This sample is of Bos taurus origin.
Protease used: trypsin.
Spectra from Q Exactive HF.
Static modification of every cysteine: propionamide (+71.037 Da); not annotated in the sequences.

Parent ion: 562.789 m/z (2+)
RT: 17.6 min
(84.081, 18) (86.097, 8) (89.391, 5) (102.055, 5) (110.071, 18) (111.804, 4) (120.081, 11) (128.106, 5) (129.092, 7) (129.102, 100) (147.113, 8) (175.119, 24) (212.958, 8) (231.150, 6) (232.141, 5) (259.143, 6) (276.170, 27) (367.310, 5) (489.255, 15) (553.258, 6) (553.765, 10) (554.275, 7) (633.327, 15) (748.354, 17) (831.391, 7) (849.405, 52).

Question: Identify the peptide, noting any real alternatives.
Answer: FKTDSSINGR - near certain

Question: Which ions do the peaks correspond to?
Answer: 84.081: imm K-NH3, 86.097: imm L/I, 120.081: imm F, 175.119: y1+, 232.141: y2+, 259.143: b2-NH3+, 276.170: b2+, 489.255: y9++, 554.275: p-NH3++, 633.327: y6+, 748.354: y7+, 831.391: y8-H2O+, 849.405: y8+

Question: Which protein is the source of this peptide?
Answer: Cubilin (CUBN, F1MKV7), residues 1485 to 1494.

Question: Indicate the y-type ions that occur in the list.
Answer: y1, y2, y6, y7, y8 and y9.

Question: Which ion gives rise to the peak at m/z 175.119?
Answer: It is y1+ at m/z 175.119: the last residue (R), charge 1+.